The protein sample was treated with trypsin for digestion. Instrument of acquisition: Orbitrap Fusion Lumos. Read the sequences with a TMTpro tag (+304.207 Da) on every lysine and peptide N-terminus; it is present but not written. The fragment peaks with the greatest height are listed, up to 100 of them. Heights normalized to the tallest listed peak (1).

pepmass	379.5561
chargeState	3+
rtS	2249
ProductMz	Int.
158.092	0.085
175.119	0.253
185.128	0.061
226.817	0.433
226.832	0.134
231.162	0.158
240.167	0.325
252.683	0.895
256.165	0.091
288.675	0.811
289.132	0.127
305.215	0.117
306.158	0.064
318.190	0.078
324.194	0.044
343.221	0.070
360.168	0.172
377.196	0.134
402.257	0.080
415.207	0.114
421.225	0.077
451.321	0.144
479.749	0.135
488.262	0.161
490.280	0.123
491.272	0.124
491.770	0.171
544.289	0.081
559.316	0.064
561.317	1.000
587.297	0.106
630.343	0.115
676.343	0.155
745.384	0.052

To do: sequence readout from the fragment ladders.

Precursor record: m/z 379.5561 | charge 3+ | neutral mass 1135.646 Da.

y series | from C-terminus | start H2O + H+ (19.018):
y1 175.119: +156.101 = R
y2 306.158: +131.039 = M
y3 377.196: +71.038 = A
y4 490.280: +113.084 = L/I
y5 561.317: +71.037 = A
y6 676.343: +115.026 = possibly D
Difference between MH+ and the last y ion: 460.31 = R with the terminal +304.21

These steps get as far as R<gap 115.026>ALAMR, leaving the gaps open. L is written for L/I.

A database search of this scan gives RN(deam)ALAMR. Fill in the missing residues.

- N(deam): calculated 115.027, observed 115.026
Its calculated mass is 1135.646 Da, and the precursor gives 1135.646.

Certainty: 0.99
Ions assigned: y1-NH3+ (158.092); y1+ (175.119); AL internal (185.128); b1++ (231.162); ALA internal (256.165); b2++ (288.675); y2-NH3+ (289.132); cleaved tag (305.215); y2+ (306.158); b3++ (324.194); y3-NH3+ (360.168); y3+ (377.196); y4+ (490.280); y5-NH3+ (544.289); b2-NH3+ (559.316); y5+ (561.317); y6+ (676.343)